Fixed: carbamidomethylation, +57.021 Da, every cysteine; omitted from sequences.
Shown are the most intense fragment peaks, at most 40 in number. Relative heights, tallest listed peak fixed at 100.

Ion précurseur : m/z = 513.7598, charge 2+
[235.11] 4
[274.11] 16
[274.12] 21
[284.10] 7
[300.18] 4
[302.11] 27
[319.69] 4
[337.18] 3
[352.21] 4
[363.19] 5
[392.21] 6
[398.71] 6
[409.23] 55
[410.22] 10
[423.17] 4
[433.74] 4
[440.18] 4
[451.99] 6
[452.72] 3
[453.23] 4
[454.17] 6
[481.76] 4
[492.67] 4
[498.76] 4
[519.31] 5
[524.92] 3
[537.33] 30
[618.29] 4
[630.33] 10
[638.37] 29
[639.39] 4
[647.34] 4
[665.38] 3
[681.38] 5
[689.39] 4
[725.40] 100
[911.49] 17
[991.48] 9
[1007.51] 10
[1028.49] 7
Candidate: DWSTKPHR
Confidence: almost certain, 99%
Alternatives: n/a
Calculated monoisotopic mass: 1025.5043 Da; Precursor error: +0.7 ppm; Explained intensity: 61%; Protein's organism: Caulobacter vibrioides; Order not shown by the fragments: D1-W2, P6-R8
What each peak is: 274.12 = a2 | 284.10 = b2-H2O | 302.11 = b2 | 319.69 = y5++ | 392.21 = y3-NH3 | 409.23 = y3 | 537.33 = y4 | 638.37 = y5 | 725.40 = y6

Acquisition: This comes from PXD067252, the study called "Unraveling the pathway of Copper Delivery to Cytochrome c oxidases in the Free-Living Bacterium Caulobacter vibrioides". The sample was taken from Caulobacter vibrioides NA1000. The sample: strain: NA1000; material: whole cells. Enzymatic digestion was performed using trypsin. Data were collected on timsTOF Pro.